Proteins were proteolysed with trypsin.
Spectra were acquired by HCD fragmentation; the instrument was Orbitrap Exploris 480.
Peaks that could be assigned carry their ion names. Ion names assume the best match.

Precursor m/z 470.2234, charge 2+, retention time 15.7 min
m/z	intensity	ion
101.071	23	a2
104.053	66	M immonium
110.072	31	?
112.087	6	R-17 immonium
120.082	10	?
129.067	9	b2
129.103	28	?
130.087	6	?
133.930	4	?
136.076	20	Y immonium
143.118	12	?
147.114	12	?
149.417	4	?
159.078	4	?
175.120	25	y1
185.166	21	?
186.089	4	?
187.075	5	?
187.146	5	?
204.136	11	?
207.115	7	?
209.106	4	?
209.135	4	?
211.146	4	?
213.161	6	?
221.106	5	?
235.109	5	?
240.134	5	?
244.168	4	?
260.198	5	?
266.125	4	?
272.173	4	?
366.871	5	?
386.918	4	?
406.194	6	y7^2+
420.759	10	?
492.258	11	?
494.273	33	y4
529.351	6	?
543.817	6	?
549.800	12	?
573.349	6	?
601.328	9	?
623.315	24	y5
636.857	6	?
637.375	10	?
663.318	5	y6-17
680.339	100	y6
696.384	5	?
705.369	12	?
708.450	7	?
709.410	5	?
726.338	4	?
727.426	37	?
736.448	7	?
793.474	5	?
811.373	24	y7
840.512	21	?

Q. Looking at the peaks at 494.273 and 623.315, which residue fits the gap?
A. They sit 129.042 apart, and that matches glutamate (E) (residue mass 129.043).

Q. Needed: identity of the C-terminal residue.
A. Arginine [R].

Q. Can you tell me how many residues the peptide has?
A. It contains 9 residues.

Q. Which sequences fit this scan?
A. GAMGEGYVR
P(correct): 99%